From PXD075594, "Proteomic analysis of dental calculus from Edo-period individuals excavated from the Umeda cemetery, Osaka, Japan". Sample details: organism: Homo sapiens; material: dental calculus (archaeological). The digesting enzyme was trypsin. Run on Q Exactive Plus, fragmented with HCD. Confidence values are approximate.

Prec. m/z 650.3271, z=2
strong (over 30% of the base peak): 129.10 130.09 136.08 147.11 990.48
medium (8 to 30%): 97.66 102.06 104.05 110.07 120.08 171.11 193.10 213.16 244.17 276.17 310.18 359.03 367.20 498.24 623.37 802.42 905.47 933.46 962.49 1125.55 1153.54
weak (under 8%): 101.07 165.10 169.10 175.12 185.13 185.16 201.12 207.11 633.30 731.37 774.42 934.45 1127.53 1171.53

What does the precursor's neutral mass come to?
In daltons, 1298.640, from (m/z − 1.00728) × 2.

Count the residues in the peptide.
Residue count: 11.

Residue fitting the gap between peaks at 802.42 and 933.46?
Here the gap is 131.04, a match for methionine (M) with its residue mass of 131.04.

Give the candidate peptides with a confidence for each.
- FQRELGAMGYK 99%

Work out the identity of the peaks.
147.11  y1+
310.18  y2+
367.20  y3+
498.24  y4+
802.42  b7+
933.46  b8+
990.48  b9+
1153.54  b10+
129.10  y1-H2O+
130.09  y1-NH3+
905.47  a8+
962.49  a9+
1125.55  a10+
171.11  int(LG)
101.07  imm. Q
102.06  imm. E
104.05  imm. M
120.08  imm. F
136.08  imm. Y

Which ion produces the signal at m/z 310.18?
The peak at m/z 310.18 is assigned to y2+, which represents the last 2 residues (YK), charge 1+.

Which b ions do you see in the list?
b7, b8, b9 and b10.

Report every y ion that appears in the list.
y1, y2, y3 and y4.